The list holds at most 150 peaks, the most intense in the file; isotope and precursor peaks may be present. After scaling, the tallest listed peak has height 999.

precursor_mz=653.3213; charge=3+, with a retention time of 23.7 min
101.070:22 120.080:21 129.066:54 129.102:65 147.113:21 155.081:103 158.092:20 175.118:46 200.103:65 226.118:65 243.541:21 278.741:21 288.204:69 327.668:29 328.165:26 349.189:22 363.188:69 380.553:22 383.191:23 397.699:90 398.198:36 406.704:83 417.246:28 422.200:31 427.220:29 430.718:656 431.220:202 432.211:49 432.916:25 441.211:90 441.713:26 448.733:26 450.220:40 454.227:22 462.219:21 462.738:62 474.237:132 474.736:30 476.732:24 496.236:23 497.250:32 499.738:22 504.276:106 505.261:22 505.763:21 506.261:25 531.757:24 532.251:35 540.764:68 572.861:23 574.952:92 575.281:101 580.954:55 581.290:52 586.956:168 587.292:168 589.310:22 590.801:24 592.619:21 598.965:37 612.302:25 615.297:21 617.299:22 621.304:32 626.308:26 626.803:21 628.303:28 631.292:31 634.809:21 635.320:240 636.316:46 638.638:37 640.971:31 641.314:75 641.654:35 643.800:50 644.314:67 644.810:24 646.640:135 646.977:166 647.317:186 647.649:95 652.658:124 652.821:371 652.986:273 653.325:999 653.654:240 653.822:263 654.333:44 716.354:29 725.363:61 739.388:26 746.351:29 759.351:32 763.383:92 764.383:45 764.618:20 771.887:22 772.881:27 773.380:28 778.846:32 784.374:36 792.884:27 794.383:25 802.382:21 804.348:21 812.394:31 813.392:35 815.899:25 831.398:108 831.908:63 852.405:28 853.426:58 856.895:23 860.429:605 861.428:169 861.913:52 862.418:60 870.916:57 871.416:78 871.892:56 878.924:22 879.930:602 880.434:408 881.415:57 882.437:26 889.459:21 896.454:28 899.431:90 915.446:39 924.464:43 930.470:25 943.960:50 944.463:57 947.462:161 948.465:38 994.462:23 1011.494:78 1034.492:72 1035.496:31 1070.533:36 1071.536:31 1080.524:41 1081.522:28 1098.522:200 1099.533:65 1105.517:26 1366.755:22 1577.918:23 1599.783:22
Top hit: AGAPGSRAANASSPQMSELR (confidence 0.99)
PTMs: none
Elemental formula: C78H132N28O29S
Calculated monoisotopic mass: 1956.9436 Da
Precursor mass error: -0.8 ppm
Bonds covered: 16 of 19
Precursor neutral mass: 1956.942 Da
Order taken from the database: G5-S6, R7-A9
Explained peaks: 175.118: y1, 288.204: y2, 417.246: y3, 504.276: y4, 635.320: y5, 763.383: y6, 860.429: y7, 430.718: y7^2+, 947.462: y8, 474.237: y8^2+, 1034.492: y9, 1105.517: y10, 831.398: y16^2+, 879.930: y17^2+, 586.956: y17^3+, 915.446: y18^2+, 943.960: y19^2+, 129.066: b2, 200.103: b3, 441.211: b6, 739.388: b9, 853.426: b10, 427.220: b10^2+, 924.464: b11, 462.738: b11^2+, 1011.494: b12, 506.261: b12^2+, 1098.522: b13, 158.092: y1-NH3, 617.299: y5-H2O, 746.351: y6-NH3, 422.200: y7-NH3^2+, 794.383: y15-NH3^2+, 870.916: y17-H2O^2+, 871.416: y17-NH3^2+, 454.227: b11-NH3^2+, 994.462: b12-NH3, 497.250: b12-H2O^2+, 1080.524: b13-H2O, 540.764: b13-H2O^2+, 101.070: a2, 1070.533: a13, 653.325: prec^3+, 155.081: int PG, 226.118: int PQ, 431.220: y7^2+ 13C, 474.736: y8^2+ 13C, 587.292: y17^3+ 13C, 653.654: prec^3+ 13C, 764.383: y6 13C, 861.428: y7 13C, 880.434: y17^2+ 13C, 944.463: y19^2+ 13C, 948.465: y8 13C, 1035.496: y9 13C, 1071.536: a13 13C, 1081.522: b13-H2O 13C, 1099.533: b13 13C

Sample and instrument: Fragmentation: HCD. Source: synthetic peptides.